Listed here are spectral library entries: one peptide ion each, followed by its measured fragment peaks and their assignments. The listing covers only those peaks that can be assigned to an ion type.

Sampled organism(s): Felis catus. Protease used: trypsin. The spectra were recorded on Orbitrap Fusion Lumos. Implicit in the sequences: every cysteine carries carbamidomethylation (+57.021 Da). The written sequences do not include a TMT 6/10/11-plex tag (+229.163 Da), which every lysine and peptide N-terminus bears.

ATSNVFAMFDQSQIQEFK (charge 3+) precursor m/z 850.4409
101.070	4	Imm-Q
104.052	8	Imm-M
120.080	52	Imm-F
175.089	2	internal-AM-CO
198.087	4	internal-QS-H2O
203.084	5	internal-AM
214.154	3	internal-QI-CO
216.097	11	internal-QS
219.112	3	internal-FA
230.169	20	tag ion
235.106	3	internal-FD-CO
242.149	6	internal-QI
244.092	10	internal-DQ
251.120	6	internal-MF-CO
258.108	4	internal-QE
263.102	7	internal-FD
273.213	2	a1
279.115	5	internal-MF
301.206	6	b1
313.114	4	internal-DQS-H2O
329.181	3	internal-SQI
331.124	3	internal-DQS
376.275	41	y1
381.720	6	y4-H2O++
391.160	10	internal-FDQ
394.142	8	internal-MFD
402.253	4	b2
459.183	2	internal-DQSQ
489.285	6	b3
522.201	2	internal-MFDQ
523.343	59	y2
575.336	4	a4
585.318	2	b4-H2O
603.328	53	b4
634.375	7	y3-H2O
652.385	49	y3
674.402	17	a5
702.396	100	b5
762.431	11	y4-H2O
763.417	22	y4-NH3
780.443	72	y4
892.508	6	a7
893.526	37	y5
903.477	2	b7-NH3
920.501	100	b7
1004.560	7	y6-NH3
1021.583	14	y6
1023.547	6	a8
1051.541	51	b8
1091.592	2	y7-NH3
1108.616	16	y7
1170.615	5	a9
1198.607	13	b9
1219.649	5	y8-NH3
1236.679	5	y8
1313.635	21	b10
1351.696	6	y9
1441.693	3	b11
1498.758	2	y10
1528.731	2	b12
P(correct): 0.99

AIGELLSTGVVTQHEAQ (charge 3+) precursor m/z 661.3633
110.071	9	Imm-H
147.076	9	y1
159.076	2	internal-TG
171.076	7	internal-ST-H2O
183.112	2	internal-LS-H2O
189.086	2	internal-ST
201.122	2	internal-LS
218.114	3	y2
230.170	8	tag ion
239.113	3	internal-HE-CO
249.098	4	internal-HE-H2O
258.144	3	internal-TGV
267.108	11	internal-HE
301.207	3	b1
320.135	5	internal-HEA-H2O
338.143	2	internal-HEA
367.171	5	internal-TQH
395.166	3	internal-QHE
414.291	8	b2
466.203	3	y4-H2O
466.239	3	internal-VTQH
471.312	5	b3
484.214	20	y4
496.214	10	internal-TQHE
572.360	7	a4
594.264	3	y5-H2O
600.354	81	b4
612.271	3	y5
685.443	8	a5
695.312	2	y6-H2O
696.289	2	y6-NH3
713.320	16	y6
713.438	100	b5
812.388	16	y7
826.519	30	b6
895.542	12	b7-H2O
911.455	5	y8
913.555	9	b7
968.478	8	y9
1053.614	5	b9-H2O
1069.527	3	y10
1071.622	11	b9
1156.556	5	y11
1170.687	6	b10
P(correct): 0.99